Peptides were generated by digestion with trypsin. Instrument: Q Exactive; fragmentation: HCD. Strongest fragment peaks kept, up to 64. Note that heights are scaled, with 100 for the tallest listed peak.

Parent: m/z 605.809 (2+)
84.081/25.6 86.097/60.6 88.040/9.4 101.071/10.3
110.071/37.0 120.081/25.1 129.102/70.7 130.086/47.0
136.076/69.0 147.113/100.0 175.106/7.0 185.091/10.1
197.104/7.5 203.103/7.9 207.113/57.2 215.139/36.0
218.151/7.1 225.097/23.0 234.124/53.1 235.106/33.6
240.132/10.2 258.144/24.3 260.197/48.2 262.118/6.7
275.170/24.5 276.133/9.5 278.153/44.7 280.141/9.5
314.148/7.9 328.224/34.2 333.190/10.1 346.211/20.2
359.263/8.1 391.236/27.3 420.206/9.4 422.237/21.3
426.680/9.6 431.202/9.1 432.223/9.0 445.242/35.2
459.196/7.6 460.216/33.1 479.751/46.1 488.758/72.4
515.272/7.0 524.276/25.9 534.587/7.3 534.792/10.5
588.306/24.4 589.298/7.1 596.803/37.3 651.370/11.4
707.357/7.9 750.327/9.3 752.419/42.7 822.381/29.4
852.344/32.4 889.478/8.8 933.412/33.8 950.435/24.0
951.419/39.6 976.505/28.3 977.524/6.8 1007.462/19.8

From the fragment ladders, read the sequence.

Given a precursor m/z of 605.809 and a charge of 2+, the neutral mass equals 1209.603 Da.

We read the y series from the C-terminus, starting from water plus a proton (19.018):
y1 147.113: +128.095 = K
y2 260.197: +113.084 = L/I
y3 359.263: +99.066 = V
y5 651.370: +292.107 = a gap that could be E + Y
y6 752.419: +101.049 = T
y7 889.478: +137.059 = H
y8 976.505: +87.027 = S
What remains between the final y ion and the whole peptide (MH+)? 234.11 = a gap that could be A + Y, or F + S, or H + P

b ladder, starting at 1.007 for a proton, read from the N-terminus:
b2 235.106: +234.099 = a gap that could be A + Y, or F + S, or H + P
b4 459.196: +224.090 = a gap that could be H + S
b? 852.344: +393.148 = a gap, not read here
b? 951.419: +99.075 = V
Last b ion to MH+ minus water: 241.18 = a gap that could be K + L/I

That gives [234.099 Da]SHT[292.107 Da]VLK; these steps do not settle the rest. L = Leu or Ile.

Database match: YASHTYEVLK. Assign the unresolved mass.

Gap 234.099 -> YA (234.100)
Gap 292.107 -> YE (292.106)
The peptide's calculated mass is 1209.603 Da.

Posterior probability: 0.99
Explained peaks: 147.113 = y1; 260.197 = y2; 359.263 = y3; 651.370 = y5; 752.419 = y6; 889.478 = y7; 445.242 = y7++; 976.505 = y8; 488.758 = y8++; 524.276 = y9++; 235.106 = b2; 459.196 = b4; 852.344 = b7; 426.680 = b7++; 951.419 = b8; 129.102 = y1-H2O; 130.086 = y1-NH3; 479.751 = y8-H2O++; 515.272 = y9-H2O++; 933.412 = b8-H2O; 207.113 = a2; 431.202 = a4; 596.803 = p-H2O++; 197.104 = internal SH-CO; 225.097 = internal SH; 84.081 = immonium K-NH3; 86.097 = immonium L/I; 110.071 = immonium H; 136.076 = immonium Y